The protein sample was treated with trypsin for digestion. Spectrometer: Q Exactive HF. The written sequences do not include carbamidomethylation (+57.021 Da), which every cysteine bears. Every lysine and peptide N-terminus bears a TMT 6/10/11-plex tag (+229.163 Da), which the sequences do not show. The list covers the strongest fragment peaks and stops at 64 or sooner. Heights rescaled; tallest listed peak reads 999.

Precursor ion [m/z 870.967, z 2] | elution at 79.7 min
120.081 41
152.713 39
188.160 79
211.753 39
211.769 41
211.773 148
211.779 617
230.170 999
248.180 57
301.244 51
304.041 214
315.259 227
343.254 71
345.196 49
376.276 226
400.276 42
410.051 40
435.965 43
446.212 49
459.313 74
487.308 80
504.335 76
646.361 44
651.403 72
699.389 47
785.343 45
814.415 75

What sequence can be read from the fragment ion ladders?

Precursor record: m/z 870.967 | charge 2+ | neutral mass 1739.919 Da.

y series | from C-terminus | start H2O + H+ (19.018):
y1 376.276: +357.258 = K(+229.16)
y2 504.335: +128.059 = Q
y3 651.403: +147.068 = F
From the last y ion to the intact peptide (MH+): 1089.52 = a stretch that the mass alone does not identify

b series, reading in from the N-terminus, initial value a proton (1.007):
b1 343.254: +342.247 = L/I with the terminal +229.16
b2 400.276: +57.022 = G
b3 487.308: +87.032 = S
b5 699.389: +212.081 = a gap, perhaps D + P
b6 814.415: +115.026 = D

Between the cleavages of b 814.415 and y 651.403, by the precursor mass: 276.12 = a gap, perhaps E + F

Putting the steps together: LGS<gap 212.081>D<gap 276.12>FQK. This is not a full sequence. Leu and Ile weigh the same, so both are written L.

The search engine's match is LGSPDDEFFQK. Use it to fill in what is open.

212.081 = PD (calculated 212.080)
276.12 = EF (calculated 276.111)
Calculated mass 1739.914 Da; observed 1739.919 Da.

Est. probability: 99%
Identified fragments: immonium F = 120.081, cleaved tag = 230.170, a1 = 315.259, b1 = 343.254, y1 = 376.276, b2 = 400.276, a3 = 459.313, b3 = 487.308, y2 = 504.335, y3 = 651.403, b5 = 699.389, b6 = 814.415